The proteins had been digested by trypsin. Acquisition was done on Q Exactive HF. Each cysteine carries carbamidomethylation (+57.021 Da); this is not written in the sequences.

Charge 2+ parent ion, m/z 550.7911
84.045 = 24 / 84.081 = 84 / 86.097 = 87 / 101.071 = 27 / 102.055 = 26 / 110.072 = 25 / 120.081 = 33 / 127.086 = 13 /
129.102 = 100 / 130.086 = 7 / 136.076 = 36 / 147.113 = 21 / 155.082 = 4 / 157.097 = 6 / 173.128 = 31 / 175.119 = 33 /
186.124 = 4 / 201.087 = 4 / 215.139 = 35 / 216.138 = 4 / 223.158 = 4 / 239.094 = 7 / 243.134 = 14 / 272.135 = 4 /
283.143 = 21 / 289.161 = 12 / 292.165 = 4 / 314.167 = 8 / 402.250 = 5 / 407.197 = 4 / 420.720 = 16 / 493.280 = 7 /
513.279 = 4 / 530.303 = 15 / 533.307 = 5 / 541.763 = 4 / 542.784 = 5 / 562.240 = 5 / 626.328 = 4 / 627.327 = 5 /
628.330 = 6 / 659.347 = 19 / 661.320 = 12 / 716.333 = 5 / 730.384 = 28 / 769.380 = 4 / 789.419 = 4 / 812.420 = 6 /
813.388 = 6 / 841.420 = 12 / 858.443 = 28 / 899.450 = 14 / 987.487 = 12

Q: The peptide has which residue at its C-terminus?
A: R, that is, arginine.

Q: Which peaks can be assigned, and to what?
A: 84.045 = imm(E-H2O), 86.097 = imm(L/I), 101.071 = imm(Q), 102.055 = imm(E), 175.119 = y1+, 215.139 = a2+, 243.134 = b2+, 272.135 = y2-NH3+, 289.161 = y2+, 402.250 = y3+, 420.720 = y7-H2O++, 513.279 = y4-NH3+, 530.303 = y4+, 659.347 = y5+, 730.384 = y6+, 812.420 = b7+, 841.420 = y7-NH3+, 858.443 = y7+, 987.487 = y8+

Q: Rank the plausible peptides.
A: IEQAEQINR [firm, 99%]

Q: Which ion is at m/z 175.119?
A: m/z 175.119 is assigned as y1+, that is, the last residue (R), charge 1+.